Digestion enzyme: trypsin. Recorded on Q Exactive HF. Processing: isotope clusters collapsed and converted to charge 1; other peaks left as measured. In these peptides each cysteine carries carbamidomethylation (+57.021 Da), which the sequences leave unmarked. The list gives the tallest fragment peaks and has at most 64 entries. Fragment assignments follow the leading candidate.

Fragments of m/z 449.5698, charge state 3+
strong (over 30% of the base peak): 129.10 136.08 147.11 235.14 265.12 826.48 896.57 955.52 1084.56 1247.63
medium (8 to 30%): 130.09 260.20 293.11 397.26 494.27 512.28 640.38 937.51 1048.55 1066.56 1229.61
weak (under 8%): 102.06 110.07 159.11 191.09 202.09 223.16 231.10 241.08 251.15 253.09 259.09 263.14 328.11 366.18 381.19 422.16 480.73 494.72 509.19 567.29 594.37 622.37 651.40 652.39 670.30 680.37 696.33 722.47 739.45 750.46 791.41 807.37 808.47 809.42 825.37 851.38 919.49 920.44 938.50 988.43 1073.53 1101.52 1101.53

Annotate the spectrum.
147.11 [y1], 260.20 [y2], 397.26 [y3], 512.28 [y4], 640.38 [y5], 739.45 [y6], 826.48 [y7], 955.52 [y8], 1084.56 [y9], 1247.63 [y10], 263.14 [b2], 129.10 [y1-H2O], 130.09 [y1-NH3], 494.27 [y4-H2O], 622.37 [y5-H2O], 808.47 [y7-H2O], 937.51 [y8-H2O], 938.50 [y8-NH3], 1066.56 [y9-H2O], 1229.61 [y10-H2O], 235.14 [a2], 223.16 [int(HL-CO)], 231.10 [int(EE-CO)], 241.08 [int(EE-H2O)], 251.15 [int(HL)], 253.09 [int(DH)], 259.09 [int(EE)], 265.12 [int(YE-CO)], 293.11 [int(YE)], 366.18 [int(DHL)], 422.16 [int(YEE)], 509.19 [int(YEES)], 102.06 [imm. E], 110.07 [imm. H], 136.08 [imm. Y]

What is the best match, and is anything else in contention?
VYEESVKDHLK
Match confidence: 0.99
Other possibilities: -

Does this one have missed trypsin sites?
Missed sites: 1, after K7.

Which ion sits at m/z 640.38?
m/z 640.38 is assigned as y5, that is, the last 5 residues (KDHLK), charge 1+.

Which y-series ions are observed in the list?
y1, y2, y3, y4, y5, y6, y7, y8, y9 and y10.